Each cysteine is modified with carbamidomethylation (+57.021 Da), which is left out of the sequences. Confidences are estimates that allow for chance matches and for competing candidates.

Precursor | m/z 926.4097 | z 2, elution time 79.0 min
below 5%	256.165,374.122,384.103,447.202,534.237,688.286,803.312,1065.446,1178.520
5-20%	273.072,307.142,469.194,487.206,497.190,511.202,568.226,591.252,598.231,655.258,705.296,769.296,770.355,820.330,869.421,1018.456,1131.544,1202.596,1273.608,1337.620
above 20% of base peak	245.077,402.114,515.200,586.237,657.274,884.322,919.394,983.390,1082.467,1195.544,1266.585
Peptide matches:
* (ac)-DDEIAALVVDNGSGM(ox)CK - 99%
PTMs: acetylation on the N-terminus and oxidation on M15; Elemental formula: C74H122N20O31S2; Monoisotopic mass: 1850.8026 Da; Error: +1.2 ppm; Bonds covered: 13 of 16; Measured neutral mass: 1850.805 Da
Identified fragments:
a2 245.08
internal IAA 256.17
b2 273.07
y2 307.14
a3 374.12
b3-H2O 384.10
b3 402.11
y4-CH4SO 447.20
a4 487.21
b4-H2O 497.19
y4 511.20
b4 515.20
y5-CH4SO 534.24
b5-H2O 568.23
b5 586.24
y6-CH4SO 591.25
y5 598.23
y6 655.26
b6 657.27
y7-CH4SO 705.30
y7 769.30
b7 770.36
y8-CH4SO 820.33
b8 869.42
y8 884.32
y9-CH4SO 919.39
y9 983.39
y10-CH4SO 1018.46
y10-NH3 1065.45
y10 1082.47
y11-CH4SO 1131.54
y11-NH3 1178.52
y11 1195.54
y12 1266.59
y13 1337.62

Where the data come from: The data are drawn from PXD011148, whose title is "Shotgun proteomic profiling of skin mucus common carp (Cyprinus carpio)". Taxonomy: Cyprinus carpio. Experimental condition: material: skin mucus; treatment: Ichthyophthirius multifiliis exposure by cohabitation; time: 1 day post-exposure; group: exposed 1 day. Cleavage enzyme: trypsin. The instrument in this experiment was TripleTOF 5600.